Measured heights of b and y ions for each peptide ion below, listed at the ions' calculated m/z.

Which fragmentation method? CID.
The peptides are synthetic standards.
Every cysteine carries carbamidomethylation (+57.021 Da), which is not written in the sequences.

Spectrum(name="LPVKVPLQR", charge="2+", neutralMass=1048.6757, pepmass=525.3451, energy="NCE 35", mz_array=[175.119, 211.144, 257.161, 303.178, 310.213, 370.742, 416.262, 420.277, 438.307, 468.803, 513.314, 537.376, 612.383, 634.429, 740.478, 747.513, 839.546, 875.571, 936.599], intensity_array=[5.00, 12.00, 1.00, 1.00, 12.00, 10.00, 2.00, 10.00, 18.01, 100.00, 93.02, 18.01, 58.98, 2.00, 41.99, 2.00, 25.00, 5.00, 3.00], label=["y1", "b2", "y4^2+", "y2", "b3", "y6^2+", "y3", "y7^2+", "b4", "y8^2+", "y4", "b5", "y5", "b6", "y6", "b7", "y7", "b8", "y8"])

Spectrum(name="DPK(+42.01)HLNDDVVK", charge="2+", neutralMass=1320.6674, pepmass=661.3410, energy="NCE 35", mz_array=[246.181, 345.250, 383.193, 460.277, 470.248, 520.251, 538.754, 555.301, 575.304, 603.828, 633.336, 689.346, 747.378, 802.430, 862.405, 939.489, 977.432, 1076.501, 1175.569], intensity_array=[1.00, 2.00, 4.00, 6.00, 1.00, 2.00, 2.00, 12.00, 1.00, 100.00, 3.00, 5.00, 3.00, 8.00, 6.00, 16.00, 3.00, 3.00, 4.00], label=["y2", "y3", "b3", "y4", "y8^2+", "b4", "b9^2+", "y9^2+", "y5", "y10^2+", "b5", "y6", "b6", "y7", "b7", "y8", "b8", "b9", "b10"])

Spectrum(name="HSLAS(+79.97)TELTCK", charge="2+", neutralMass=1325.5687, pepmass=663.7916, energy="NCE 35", mz_array=[225.098, 288.613, 307.143, 325.663, 338.182, 339.136, 376.186, 403.658, 408.191, 409.219, 459.686, 460.200, 495.204, 510.724, 521.275, 551.746, 576.218, 590.739, 595.262, 650.318, 677.265, 751.365, 806.308, 918.364, 919.392, 989.401, 1020.440, 1102.485, 1180.470, 1189.517], intensity_array=[62.01, 7.00, 34.01, 5.00, 18.99, 8.00, 12.00, 12.00, 100.00, 43.99, 12.00, 37.99, 12.00, 24.00, 68.99, 26.00, 75.98, 21.00, 23.00, 26.00, 1.00, 48.00, 25.00, 52.00, 68.02, 22.00, 12.00, 62.99, 13.00, 37.99], label=["b2", "b5^2+", "y2", "y5^2+", "b3", "b6^2+", "y6^2+", "b7^2+", "y3", "b4", "y7^2+", "b8^2+", "y8^2+", "b9^2+", "y4", "y9^2+", "b5", "b10^2+", "y10^2+", "y5", "b6", "y6", "b7", "y7", "b8", "y8", "b9", "y9", "b10", "y10"])

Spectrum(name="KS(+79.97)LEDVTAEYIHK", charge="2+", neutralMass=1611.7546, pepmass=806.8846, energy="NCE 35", mz_array=[284.172, 296.101, 376.665, 380.703, 397.256, 409.185, 427.189, 431.227, 462.707, 480.761, 527.229, 538.227, 560.319, 602.796, 608.760, 653.254, 659.338, 665.302, 689.362, 733.832, 742.837, 752.323, 760.399, 853.370, 861.446, 924.407, 960.515, 1053.450, 1075.542, 1204.584, 1216.513, 1317.668, 1329.597, 1466.656, 1484.667], intensity_array=[13.00, 4.00, 2.00, 8.00, 14.00, 5.00, 5.00, 8.00, 3.00, 1.00, 5.00, 7.00, 35.01, 18.99, 10.00, 29.00, 17.00, 3.00, 18.01, 50.98, 100.00, 45.00, 62.99, 7.00, 60.01, 15.00, 43.99, 17.00, 27.00, 10.00, 5.00, 29.00, 20.00, 9.00, 8.00], label=["y2", "b2", "b6^2+", "y6^2+", "y3", "b3", "b7^2+", "y7^2+", "b8^2+", "y8^2+", "b9^2+", "b4", "y4", "y10^2+", "b10^2+", "b5", "y11^2+", "b11^2+", "y5", "b12^2+", "y12^2+", "b6", "y6", "b7", "y7", "b8", "y8", "b9", "y9", "y10", "b10", "y11", "b11", "b12", "y12"])

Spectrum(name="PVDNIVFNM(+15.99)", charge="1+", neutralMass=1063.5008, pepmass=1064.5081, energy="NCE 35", mz_array=[312.155, 426.198, 427.165, 526.233, 539.282, 638.351, 639.317, 753.360, 785.419, 868.387, 899.462, 967.455], intensity_array=[9.00, 20.00, 13.00, 18.99, 70.02, 100.00, 12.00, 9.00, 66.02, 6.00, 64.01, 1.00], label=["b3", "b4", "y3", "y4", "b5", "b6", "y5", "y6", "b7", "y7", "b8", "y8"])

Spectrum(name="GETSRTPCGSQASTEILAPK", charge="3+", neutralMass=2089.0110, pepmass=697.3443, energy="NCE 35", mz_array=[244.166, 288.119, 315.203, 316.654, 365.180, 375.151, 428.287, 429.750, 445.195, 465.269, 473.706, 517.222, 529.298, 531.252, 541.371, 572.814, 581.251, 601.325, 616.770, 632.300, 660.286, 670.413, 681.340, 710.810, 729.867, 771.461, 775.331, 780.390, 831.873, 858.493, 888.415, 889.383, 901.957, 923.934, 929.530, 946.405, 952.481, 1017.002, 1033.437, 1057.589, 1144.621, 1161.495, 1201.642], intensity_array=[23.00, 2.00, 47.00, 5.00, 1.00, 2.00, 9.00, 2.00, 7.00, 3.00, 3.00, 14.00, 11.00, 13.00, 14.00, 18.99, 34.01, 3.00, 87.01, 16.00, 25.00, 18.99, 2.00, 7.00, 23.00, 29.00, 11.00, 10.00, 20.00, 75.98, 100.00, 31.01, 21.00, 95.02, 60.99, 5.00, 37.01, 2.00, 8.00, 8.00, 2.00, 4.00, 3.00], label=["y2", "b3", "y3", "b6^2+", "b7^2+", "b4", "y4", "y8^2+", "b8^2+", "y9^2+", "b9^2+", "b10^2+", "y10^2+", "b5", "y5", "y11^2+", "b11^2+", "y12^2+", "b12^2+", "b6", "b13^2+", "y6", "y13^2+", "b14^2+", "y14^2+", "y7", "b15^2+", "y15^2+", "b16^2+", "y8", "b17^2+", "b8", "y17^2+", "b18^2+", "y9", "b9", "y18^2+", "y19^2+", "b10", "y10", "y11", "b11", "y12"])

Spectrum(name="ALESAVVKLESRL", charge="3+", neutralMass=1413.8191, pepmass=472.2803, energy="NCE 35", mz_array=[185.128, 373.232, 422.766, 507.819, 551.335, 615.856, 672.398], intensity_array=[5.00, 3.00, 2.00, 3.00, 10.00, 100.00, 1.00], label=["b2", "y6^2+", "y7^2+", "y9^2+", "y10^2+", "y11^2+", "y12^2+"])

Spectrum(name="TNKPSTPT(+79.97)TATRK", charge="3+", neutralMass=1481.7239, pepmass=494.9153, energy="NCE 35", mz_array=[216.098, 264.642, 288.677, 303.214, 315.166, 344.193, 363.693, 379.184, 404.262, 427.710, 441.246, 454.200, 475.299, 478.234, 504.724, 521.750, 528.278, 570.276, 576.346, 629.325, 634.324, 668.816, 691.345, 757.360, 854.413], intensity_array=[8.00, 1.00, 12.00, 1.00, 2.00, 8.00, 100.00, 16.00, 7.00, 11.00, 1.00, 3.00, 18.01, 13.00, 1.00, 33.01, 3.00, 56.01, 7.00, 15.00, 25.00, 5.00, 3.00, 29.00, 2.00], label=["b2", "b5^2+", "y5^2+", "y2", "b6^2+", "b3", "b7^2+", "y6^2+", "y3", "y7^2+", "b4", "b8^2+", "y4", "y8^2+", "b9^2+", "y9^2+", "b5", "y10^2+", "y5", "b6", "y11^2+", "b12^2+", "y12^2+", "y6", "y7"])

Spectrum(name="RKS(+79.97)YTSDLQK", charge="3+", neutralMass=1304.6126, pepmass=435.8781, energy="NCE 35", mz_array=[143.105, 147.113, 226.604, 252.145, 275.171, 285.203, 295.661, 308.136, 346.185, 358.660, 388.255, 402.176, 427.716, 452.202, 459.689, 503.282, 511.216, 516.232, 575.263, 580.261, 590.314, 615.265, 691.362, 854.425, 918.372, 1031.456], intensity_array=[1.00, 22.00, 10.00, 1.00, 7.00, 52.00, 24.00, 3.00, 8.00, 16.00, 91.02, 23.00, 45.00, 6.00, 79.98, 30.00, 3.00, 18.01, 20.00, 48.00, 100.00, 17.00, 22.00, 4.00, 2.00, 2.00], label=["b2^2+", "y1", "b3^2+", "y4^2+", "y2", "b2", "y5^2+", "b4^2+", "y6^2+", "b5^2+", "y3", "b6^2+", "y7^2+", "b3", "b7^2+", "y4", "y8^2+", "b8^2+", "y9^2+", "b9^2+", "y5", "b4", "y6", "y7", "b7", "b8"])

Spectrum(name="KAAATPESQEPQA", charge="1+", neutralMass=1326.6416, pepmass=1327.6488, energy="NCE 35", mz_array=[443.261, 572.267, 659.299, 669.357, 756.389, 884.447, 885.395, 986.443, 1013.490, 1057.480, 1110.543, 1128.517, 1199.554, 1238.601], intensity_array=[1.00, 1.00, 2.00, 9.00, 4.00, 13.00, 40.99, 7.00, 100.00, 2.00, 4.00, 4.00, 4.00, 14.00], label=["b5", "y5", "y6", "b7", "b8", "b9", "y8", "y9", "b10", "y10", "b11", "y11", "y12", "b12"])